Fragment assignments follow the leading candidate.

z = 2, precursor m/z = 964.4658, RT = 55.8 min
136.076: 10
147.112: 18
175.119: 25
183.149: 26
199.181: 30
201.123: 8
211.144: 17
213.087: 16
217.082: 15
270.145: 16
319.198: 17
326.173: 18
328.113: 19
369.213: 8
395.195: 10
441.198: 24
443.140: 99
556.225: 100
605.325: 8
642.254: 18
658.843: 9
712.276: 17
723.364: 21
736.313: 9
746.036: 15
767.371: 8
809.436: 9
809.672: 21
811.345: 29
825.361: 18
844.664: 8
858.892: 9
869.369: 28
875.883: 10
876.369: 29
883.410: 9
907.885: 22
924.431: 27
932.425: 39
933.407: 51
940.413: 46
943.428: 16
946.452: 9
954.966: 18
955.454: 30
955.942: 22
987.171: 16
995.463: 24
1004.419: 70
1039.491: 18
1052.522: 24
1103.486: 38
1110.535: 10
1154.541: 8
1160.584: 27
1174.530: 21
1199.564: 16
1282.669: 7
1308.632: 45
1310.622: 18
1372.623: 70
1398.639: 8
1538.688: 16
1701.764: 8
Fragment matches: 147.112 [y1+ +K] | 319.198 [y3+ +TA] | 809.436 [y7+] | 1052.522 [y9+ +NE] | 1199.564 [y10+ +M[Oxidation]] | 1398.639 [y12+ +AQ] | 1701.764 [y15+ +SES] | 201.123 [y2-NH3+] | 199.181 [a2+] | 955.454 [prec-H2O++] | 955.942 [prec-NH3++]
Peptide call: IISESAQM[Oxidation]NEFETLTAK
Estimated probability: 0.90
Other contenders: n/a
Modifications: oxidation on M8 | Chemical formula: C82H134N20O31S | Monoisotopic mass: 1926.9245 Da | Matched intensity: 13% | Backbone bonds with an ion: 7 of 16 | From protein: Kinesin-like protein KIF21A (KIF21A, Q7Z4S6)
Probable co-eluting peptide: LPDDDPTAVAGSFSC[Carbamidomethyl]TM[Oxidation]K/2 at m/z 964.43, with 211.144 [b2+] | 326.173 [b3+] | 395.195 [y3+] | 441.198 [b4+] | 556.225 [b5+] | 642.254 [y5+] | 825.361 [b8+] | 924.431 [b9+] | 995.463 [b10+] | 1004.419 [y9+] | 1103.486 [y10+] | 1372.623 [y13+]

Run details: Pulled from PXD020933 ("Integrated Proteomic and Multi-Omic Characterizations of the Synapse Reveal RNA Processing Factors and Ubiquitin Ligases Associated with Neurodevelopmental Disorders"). Organisms in this study: Homo sapiens and Mus musculus. Sample conditions: strain: hiPSC-derived induced neurons; material: induced neurons; time: 3 weeks; extract: postsynaptic density fraction. enzyme=trypsin. Peptides were fragmented with HCD and the spectra were recorded on Q Exactive.